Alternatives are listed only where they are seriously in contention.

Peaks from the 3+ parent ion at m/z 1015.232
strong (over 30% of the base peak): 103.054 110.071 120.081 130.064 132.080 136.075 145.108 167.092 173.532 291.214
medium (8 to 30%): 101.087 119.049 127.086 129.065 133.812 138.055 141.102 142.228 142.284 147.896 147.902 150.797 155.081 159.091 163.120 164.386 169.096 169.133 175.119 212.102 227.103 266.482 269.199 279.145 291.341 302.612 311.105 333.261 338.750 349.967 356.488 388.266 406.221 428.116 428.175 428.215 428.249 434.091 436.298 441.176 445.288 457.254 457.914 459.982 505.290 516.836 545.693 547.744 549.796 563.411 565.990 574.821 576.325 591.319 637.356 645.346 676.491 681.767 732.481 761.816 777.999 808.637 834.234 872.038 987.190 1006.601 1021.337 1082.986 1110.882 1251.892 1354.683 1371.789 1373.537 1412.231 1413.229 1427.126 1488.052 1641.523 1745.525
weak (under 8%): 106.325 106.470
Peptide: (+144.10)-NFVASHIANILNSEELDIQDLK(+144.10)K(+144.10)
Reliability: probable
Elemental formula: C127[13C]9H223N34[15N]3O41 | Theoretical neutral mass: 3042.6715 Da | Cleavages seen: 9 of 22 | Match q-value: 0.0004 | Stretches of unproven order: N1-F2, S5-I7, A8-N9, I10-D17, I18-D20
Fragment matches: 120.081 (imm. F), 291.214 (y1+), 110.071 (imm. H), 145.108 (cleaved tag), 645.346 (b5-H2O+), 505.290 (b3+), 428.249 (int(ILNS)), 457.254 (b7++), 549.796 (b9++), 676.491 (y3+), 338.750 (y3++), 563.411 (y2+), 406.221 (b2+), 576.325 (b4+), 516.836 (y6++)

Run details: Species of origin: Homo sapiens. Sample conditions: material: brain vessel tissue; groups in itraq mix: control and three intracranial aneurysm subgroups (pooled). The digesting enzyme was trypsin. Spectra were recorded on LTQ Orbitrap using HCD fragmentation.